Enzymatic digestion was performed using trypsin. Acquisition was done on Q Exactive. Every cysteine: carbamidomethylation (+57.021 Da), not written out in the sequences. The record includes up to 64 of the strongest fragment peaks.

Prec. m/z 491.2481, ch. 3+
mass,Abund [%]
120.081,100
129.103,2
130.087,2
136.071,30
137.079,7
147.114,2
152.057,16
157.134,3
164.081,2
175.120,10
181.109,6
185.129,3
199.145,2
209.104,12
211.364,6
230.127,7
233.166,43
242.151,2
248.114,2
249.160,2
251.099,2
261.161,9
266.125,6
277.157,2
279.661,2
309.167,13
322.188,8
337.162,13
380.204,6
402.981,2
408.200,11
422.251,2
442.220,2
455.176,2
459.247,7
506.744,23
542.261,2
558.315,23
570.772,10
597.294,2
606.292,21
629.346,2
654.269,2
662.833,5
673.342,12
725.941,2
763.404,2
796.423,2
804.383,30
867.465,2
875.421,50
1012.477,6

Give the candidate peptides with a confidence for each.
FLAGAHAMDVHFR (prob. 0.99)

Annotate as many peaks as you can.
immonium F 120.08, int. LA-CO 157.13, y1 175.12, int. AH-CO 181.11, int. LA 185.13, int. AH 209.10, y3^2 230.13, a2 233.17, int. LAG 242.15, b2 261.16, int. GAH 266.13, y4^2 279.66, y2 322.19, int. AGAH 337.16, y3-NH3 442.22, y3 459.25, y8^2 506.74, y9^2 542.26, y4 558.32, y10^2 570.77, y11^2 606.29, y12^2 662.83, y5 673.34, y6 804.38, y7 875.42, y8 1012.48

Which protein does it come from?
Glucose-6-phosphate isomerase (pgi, Q57F73), residues 291 to 303.

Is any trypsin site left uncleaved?
None were missed.

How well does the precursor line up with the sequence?
Theoretical m/z 491.2470; mass error +2.3 ppm.